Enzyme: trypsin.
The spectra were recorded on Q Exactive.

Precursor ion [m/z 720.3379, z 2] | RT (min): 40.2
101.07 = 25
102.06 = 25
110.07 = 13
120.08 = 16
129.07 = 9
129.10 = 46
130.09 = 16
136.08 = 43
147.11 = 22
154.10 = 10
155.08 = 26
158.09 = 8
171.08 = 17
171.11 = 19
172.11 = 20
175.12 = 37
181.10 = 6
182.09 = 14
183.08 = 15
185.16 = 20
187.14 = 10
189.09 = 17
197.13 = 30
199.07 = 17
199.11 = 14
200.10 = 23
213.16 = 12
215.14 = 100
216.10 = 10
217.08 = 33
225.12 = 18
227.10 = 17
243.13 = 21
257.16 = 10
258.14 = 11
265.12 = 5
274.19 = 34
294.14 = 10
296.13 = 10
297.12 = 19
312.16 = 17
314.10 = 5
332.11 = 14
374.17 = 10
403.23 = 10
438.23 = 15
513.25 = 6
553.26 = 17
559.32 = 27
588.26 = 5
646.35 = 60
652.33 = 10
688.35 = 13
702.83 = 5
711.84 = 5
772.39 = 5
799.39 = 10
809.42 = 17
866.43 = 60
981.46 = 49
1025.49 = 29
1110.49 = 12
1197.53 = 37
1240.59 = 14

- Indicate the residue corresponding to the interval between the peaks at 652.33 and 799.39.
  A difference of 147.06 is observed; it matches phenylalanine (F), residue mass 147.07.

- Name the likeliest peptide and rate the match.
  QANTPEFVDYQK 0.90

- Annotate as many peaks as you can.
  147.11 [y1]; 438.23 [y3]; 553.26 [y4]; 652.33 [y5]; 799.39 [y6]; 1025.49 [y8]; 513.25 [y8^2+]; 1240.59 [y10]; 200.10 [b2]; 129.10 [y1-18]; 130.09 [y1-17]; 257.16 [y2-18]; 258.14 [y2-17]; 182.09 [b2-18]; 183.08 [b2-17]; 296.13 [b3-18]; 297.12 [b3-17]; 101.07 [a1]; 172.11 [a2]; 711.84 [p-17^2+]; 374.17 [int PEF]; 588.26 [int PEFVD]; 102.06 [immonium E]; 120.08 [immonium F]; 136.08 [immonium Y]

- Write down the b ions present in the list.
  b2.

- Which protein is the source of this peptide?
  Serine hydroxymethyltransferase (PANT1444_LOCUS937, A0A7S0H645), residues 347 to 358.

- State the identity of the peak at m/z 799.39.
  Peak m/z 799.39 -> y6: the last 6 residues (FVDYQK), charge 1+.

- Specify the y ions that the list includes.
  y1, y3, y4, y5, y6, y8 and y10.